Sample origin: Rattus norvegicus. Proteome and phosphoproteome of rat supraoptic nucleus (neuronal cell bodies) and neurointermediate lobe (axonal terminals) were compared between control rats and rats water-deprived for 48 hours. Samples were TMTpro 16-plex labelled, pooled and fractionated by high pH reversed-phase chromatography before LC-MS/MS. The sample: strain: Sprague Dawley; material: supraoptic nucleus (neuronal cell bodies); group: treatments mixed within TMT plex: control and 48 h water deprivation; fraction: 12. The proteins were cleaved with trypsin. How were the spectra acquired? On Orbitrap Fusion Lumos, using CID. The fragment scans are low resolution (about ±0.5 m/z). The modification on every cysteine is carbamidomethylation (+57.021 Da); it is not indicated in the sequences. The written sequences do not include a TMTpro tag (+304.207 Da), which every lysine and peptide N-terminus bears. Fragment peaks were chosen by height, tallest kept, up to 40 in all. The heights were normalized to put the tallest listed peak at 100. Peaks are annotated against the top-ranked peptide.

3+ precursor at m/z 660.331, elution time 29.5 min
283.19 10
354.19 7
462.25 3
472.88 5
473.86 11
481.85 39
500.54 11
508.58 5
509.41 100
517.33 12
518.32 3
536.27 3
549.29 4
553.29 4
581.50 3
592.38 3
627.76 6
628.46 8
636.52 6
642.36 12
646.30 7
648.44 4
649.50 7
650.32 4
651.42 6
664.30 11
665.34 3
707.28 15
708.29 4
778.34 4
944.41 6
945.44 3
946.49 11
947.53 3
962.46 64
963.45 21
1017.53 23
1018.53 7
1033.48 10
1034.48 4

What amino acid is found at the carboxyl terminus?
Residue: arginine (R).

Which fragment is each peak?
462.25 = y4, 549.29 = y5 +S, 707.28 = y7 +GT, 354.19 = y7(2+), 778.34 = y8 +A, 962.46 = y10 +PS, 481.85 = y10(2+), 1033.48 = y11 +A, 517.33 = y11(2+), 581.50 = y12(2+) +Q, 536.27 = b3 +GSS, 664.30 = b4 +Q, 946.49 = b7 +PGQ, 473.86 = b7(2+), 1017.53 = b8 +A, 509.41 = b8(2+), 944.41 = y10-H2O, 646.30 = b4-H2O, 592.38 = b10-H2O(2+), 708.29 = y7 iso1, 947.53 = b7 iso1, 963.45 = y10 iso1, 1018.53 = b8 iso1, 1034.48 = y11 iso1

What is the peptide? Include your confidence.
GSSQPGQAPSAGTSDTAR (confidence 0.99)

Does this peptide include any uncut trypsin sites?
Zero.

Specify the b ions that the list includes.
b3, b4, b7 and b8.

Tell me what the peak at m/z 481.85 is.
The annotation at m/z 481.85 is y10(2+), which stands for the last 10 residues (PSAGTSDTAR), charge 2+.

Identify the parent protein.
Breast carcinoma-amplified sequence 1 homolog (Bcas1, Q3ZB98), residues 342 to 359.